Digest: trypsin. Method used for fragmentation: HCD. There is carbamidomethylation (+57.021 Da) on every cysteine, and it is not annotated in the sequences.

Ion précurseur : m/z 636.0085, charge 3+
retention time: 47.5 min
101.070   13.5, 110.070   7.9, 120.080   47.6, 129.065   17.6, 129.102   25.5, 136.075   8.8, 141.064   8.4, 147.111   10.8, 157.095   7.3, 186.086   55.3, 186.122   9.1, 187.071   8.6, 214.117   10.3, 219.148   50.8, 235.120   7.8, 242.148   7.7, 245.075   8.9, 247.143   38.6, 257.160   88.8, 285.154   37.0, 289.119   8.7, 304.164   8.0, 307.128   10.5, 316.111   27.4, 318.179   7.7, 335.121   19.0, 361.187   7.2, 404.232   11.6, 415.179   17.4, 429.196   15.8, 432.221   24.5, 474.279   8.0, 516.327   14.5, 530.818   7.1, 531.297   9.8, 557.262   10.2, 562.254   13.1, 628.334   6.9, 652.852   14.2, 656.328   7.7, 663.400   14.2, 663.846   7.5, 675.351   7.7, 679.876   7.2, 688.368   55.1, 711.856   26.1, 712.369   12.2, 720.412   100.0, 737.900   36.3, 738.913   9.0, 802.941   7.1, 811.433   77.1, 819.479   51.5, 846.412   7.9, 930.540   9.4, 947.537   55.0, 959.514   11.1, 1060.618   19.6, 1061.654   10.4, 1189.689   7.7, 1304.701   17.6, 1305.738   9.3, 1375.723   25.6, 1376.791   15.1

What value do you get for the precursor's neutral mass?
Neutral mass: 1905.004 Da; formula: (m/z − 1.00728) × 3.

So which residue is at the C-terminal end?
K = lysine.

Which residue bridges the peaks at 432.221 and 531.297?
They sit 99.076 apart, and that matches valine (V) (residue mass 99.068).

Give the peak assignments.
y1 147.111, y5 516.327, y6 663.400, y7 720.412, y8 819.479, y9 947.537, y9²⁺ 474.279, y10 1060.618, y10²⁺ 530.818, y12 1304.701, y12²⁺ 652.852, y13 1375.723, y13²⁺ 688.368, y14²⁺ 737.900, y15²⁺ 811.433, b2 129.065, b3 186.086, b4 285.154, b5 432.221, b6 531.297, b9 846.412, y1-H2O 129.102, y2-H2O 186.122, a2 101.070, a4 257.160, int. GV 157.095, int. AD 187.071, int. GGV 214.117, int. VF-CO 219.148, int. IQ 242.148, int. DE 245.075, int. VF 247.143, int. GVF 304.164, int. ADE 316.111, int. FVA 318.179, int. GGVF 361.187, int. VADE 415.179, int. ADEI 429.196, Imm-F 120.080

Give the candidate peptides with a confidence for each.
AGGVFVADEIQVGFGRVGK (confidence 0.99)

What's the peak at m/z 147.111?
Ion: y1. m/z: 147.111. Corresponds to the last residue (K), charge 1+.